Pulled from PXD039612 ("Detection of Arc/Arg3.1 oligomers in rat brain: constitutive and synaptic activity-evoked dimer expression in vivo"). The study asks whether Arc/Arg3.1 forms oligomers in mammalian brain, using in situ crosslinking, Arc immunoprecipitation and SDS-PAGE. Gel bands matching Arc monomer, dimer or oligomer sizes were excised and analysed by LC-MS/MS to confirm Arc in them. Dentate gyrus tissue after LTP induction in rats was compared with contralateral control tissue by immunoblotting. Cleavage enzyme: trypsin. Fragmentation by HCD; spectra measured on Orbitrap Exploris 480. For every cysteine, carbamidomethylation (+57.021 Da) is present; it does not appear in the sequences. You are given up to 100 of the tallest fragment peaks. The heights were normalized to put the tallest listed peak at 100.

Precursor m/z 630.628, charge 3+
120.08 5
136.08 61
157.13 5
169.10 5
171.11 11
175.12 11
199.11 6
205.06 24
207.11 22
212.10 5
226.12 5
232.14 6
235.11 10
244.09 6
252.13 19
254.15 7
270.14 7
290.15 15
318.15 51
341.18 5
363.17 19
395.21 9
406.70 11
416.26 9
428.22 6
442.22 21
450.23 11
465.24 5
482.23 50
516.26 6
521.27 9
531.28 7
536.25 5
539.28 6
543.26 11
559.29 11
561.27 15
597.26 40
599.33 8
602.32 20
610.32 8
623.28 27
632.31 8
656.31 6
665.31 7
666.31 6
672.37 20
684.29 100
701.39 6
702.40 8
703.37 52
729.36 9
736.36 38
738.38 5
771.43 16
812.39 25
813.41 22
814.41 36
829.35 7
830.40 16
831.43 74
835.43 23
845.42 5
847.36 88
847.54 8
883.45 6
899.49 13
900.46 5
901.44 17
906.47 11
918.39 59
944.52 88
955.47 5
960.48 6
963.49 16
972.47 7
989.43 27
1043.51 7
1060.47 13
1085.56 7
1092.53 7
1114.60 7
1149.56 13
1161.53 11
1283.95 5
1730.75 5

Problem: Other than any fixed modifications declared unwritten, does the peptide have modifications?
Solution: No modifications to list.

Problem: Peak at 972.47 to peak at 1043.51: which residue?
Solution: Difference 71.04, in line with alanine (A) (residue mass 71.04).

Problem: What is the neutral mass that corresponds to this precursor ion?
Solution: 1888.862 Da, from (m/z − 1.00728) × 3.

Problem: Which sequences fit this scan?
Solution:
  YAQPTPATAAAYSDSYGR (prob. 0.99)

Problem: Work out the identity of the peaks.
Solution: 175.12 -> y1; 232.14 -> y2; 395.21 -> y3; 482.23 -> y4; 597.26 -> y5; 684.29 -> y6; 847.36 -> y7; 918.39 -> y8; 989.43 -> y9; 1060.47 -> y10; 1161.53 -> y11; 665.31 -> y13²⁺; 235.11 -> b2; 363.17 -> b3; 561.27 -> b5; 729.36 -> b7; 830.40 -> b8; 901.44 -> b9; 972.47 -> b10; 1043.51 -> b11; 829.35 -> y7-H2O; 656.31 -> y13-H2O²⁺; 543.26 -> b5-H2O; 812.39 -> b8-H2O; 883.45 -> b9-H2O; 955.47 -> b10-NH3; 207.11 -> a2; 169.10 -> internal PA; 171.11 -> internal PT-CO; 199.11 -> internal PT; 226.12 -> internal QP; 252.13 -> internal TPA-H2O; 270.14 -> internal TPA; 341.18 -> internal PATA; 539.28 -> internal PTPATA; 136.08 -> Y immonium
Looks chimeric with: M(ox)GLIQTADQLR/2 at m/z 631.33, with 205.06 -> b2; 318.15 -> b3; 416.26 -> y3; 602.32 -> y5; 703.37 -> y6; 831.43 -> y7; 944.52 -> y8